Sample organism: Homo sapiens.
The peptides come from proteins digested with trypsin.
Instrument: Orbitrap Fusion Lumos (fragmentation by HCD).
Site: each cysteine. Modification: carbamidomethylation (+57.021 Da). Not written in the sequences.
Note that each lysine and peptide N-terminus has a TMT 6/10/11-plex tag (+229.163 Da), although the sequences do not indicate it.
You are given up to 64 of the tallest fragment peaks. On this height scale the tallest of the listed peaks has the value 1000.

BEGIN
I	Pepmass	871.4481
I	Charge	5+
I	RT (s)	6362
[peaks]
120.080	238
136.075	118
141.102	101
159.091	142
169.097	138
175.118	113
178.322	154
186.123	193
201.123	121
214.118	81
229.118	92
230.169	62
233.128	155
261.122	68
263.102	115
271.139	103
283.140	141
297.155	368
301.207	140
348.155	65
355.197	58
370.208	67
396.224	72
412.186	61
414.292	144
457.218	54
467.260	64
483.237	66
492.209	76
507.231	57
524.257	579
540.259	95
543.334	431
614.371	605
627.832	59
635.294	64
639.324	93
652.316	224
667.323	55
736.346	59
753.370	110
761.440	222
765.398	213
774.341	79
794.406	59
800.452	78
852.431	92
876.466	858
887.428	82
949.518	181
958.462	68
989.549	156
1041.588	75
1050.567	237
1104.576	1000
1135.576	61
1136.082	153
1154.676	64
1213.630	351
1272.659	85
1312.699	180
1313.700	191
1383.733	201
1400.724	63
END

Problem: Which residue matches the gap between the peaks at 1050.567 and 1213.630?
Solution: They sit 163.063 apart, and that matches tyrosine (Y) (residue mass 163.063).

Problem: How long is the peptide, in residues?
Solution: It contains 38 residues.

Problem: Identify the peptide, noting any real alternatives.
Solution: ALEAFDLDPAQWGVNVQPYSGSPANLAVYTALLQPHDR
Posterior probability: 99%
Next best: none

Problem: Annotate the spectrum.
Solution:
ion	m/z
imm(F)	120.080
imm(Y)	136.075
internal PA-28	141.102
imm(W)	159.091
internal PA	169.097
y1	175.118
internal VN-28	186.123
internal DL-28	201.123
internal VN	214.118
internal DL	229.118
tag ion	230.169
internal PY-28	233.128
internal PY	261.122
internal FD	263.102
internal GVN	271.139
internal PAN	283.140
internal PAQ	297.155
b1	301.207
internal EAF	348.155
internal GVNV	370.208
internal PANL	396.224
b2	414.292
internal WGVN	457.218
internal PANLA	467.260
internal PAQW	483.237
internal PYSGS	492.209
y4-17	507.231
y4	524.257
internal PAQWG	540.259
b3	543.334
b4	614.371
y5-17	635.294
internal PAQWGV	639.324
y5	652.316
b5	761.440
y6	765.398
b6	876.466
y8	949.518
b7	989.549
y9	1050.567
b8	1104.576
y21(2+)	1135.576
y21(2+) iso1	1136.082
y10	1213.630
b10	1272.659
y11	1312.699
y11 iso1	1313.700
y12	1383.733
b11	1400.724

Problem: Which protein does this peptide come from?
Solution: Serine hydroxymethyltransferase, mitochondrial (SHMT2, P34897), residues 123 to 160.

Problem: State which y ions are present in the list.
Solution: y1, y4, y5, y6, y8, y9, y10, y11, y12 and y21.

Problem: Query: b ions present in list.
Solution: b1, b2, b3, b4, b5, b6, b7, b8, b10 and b11.